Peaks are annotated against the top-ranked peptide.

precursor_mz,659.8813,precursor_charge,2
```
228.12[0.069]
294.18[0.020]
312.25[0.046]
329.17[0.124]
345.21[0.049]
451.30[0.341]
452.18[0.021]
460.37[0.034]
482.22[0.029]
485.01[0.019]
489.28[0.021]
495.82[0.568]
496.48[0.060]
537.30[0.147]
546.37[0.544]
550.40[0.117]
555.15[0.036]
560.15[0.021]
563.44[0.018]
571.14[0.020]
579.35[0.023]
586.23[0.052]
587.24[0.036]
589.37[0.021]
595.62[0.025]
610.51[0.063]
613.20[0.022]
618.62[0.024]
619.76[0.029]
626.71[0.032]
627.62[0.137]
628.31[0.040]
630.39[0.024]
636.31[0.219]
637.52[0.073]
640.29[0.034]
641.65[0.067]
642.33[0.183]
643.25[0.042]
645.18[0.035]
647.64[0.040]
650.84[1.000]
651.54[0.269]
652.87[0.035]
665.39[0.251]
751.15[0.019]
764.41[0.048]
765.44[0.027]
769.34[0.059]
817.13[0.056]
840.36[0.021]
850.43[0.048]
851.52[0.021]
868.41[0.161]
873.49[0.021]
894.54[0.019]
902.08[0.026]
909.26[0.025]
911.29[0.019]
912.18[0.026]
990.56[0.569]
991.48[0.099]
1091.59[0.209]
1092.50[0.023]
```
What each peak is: precursor-H2O(2+) 650.84 | y6 990.56 | y6(2+) 495.82 | y7(2+) 546.37 | y1 451.30 | y3 665.39 | b6-H2O 636.31 | y7 1091.59 | b8 868.41 | b5-H2O or y7-H2O(2+) 537.30 | b3 329.17 | y2 550.40 | y6 iso1 991.48 | b2 228.12 | b7 769.34 | b8-H2O 850.43 | y4 764.41 | b3-NH3 312.25 | y4 iso1 765.44 | y7 iso1 1092.50 | y1 iso1 452.18
Sequence: VQTPEVDVK(tmtpro) [almost certain, 99%]
PTMs: a TMTpro tag on K9 | Theoretical neutral mass: 1317.7465 Da | Mass error: +1.2 ppm | Intensity explained: 71% | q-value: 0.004 | Protein: Neuroblast differentiation-associated protein AHNAK (AHNAK, Q09666) | Residues: 3364-3372 | Residues the ladder does not order: V1-Q2, P4-E5

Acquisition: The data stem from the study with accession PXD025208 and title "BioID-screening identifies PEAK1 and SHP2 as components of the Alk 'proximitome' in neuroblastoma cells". The sample material stems from Homo sapiens. The sample was digested using trypsin. MS/MS on Orbitrap Fusion Lumos, fragmentation by CID. Fragments were measured at unit resolution, so match them within 0.5 m/z.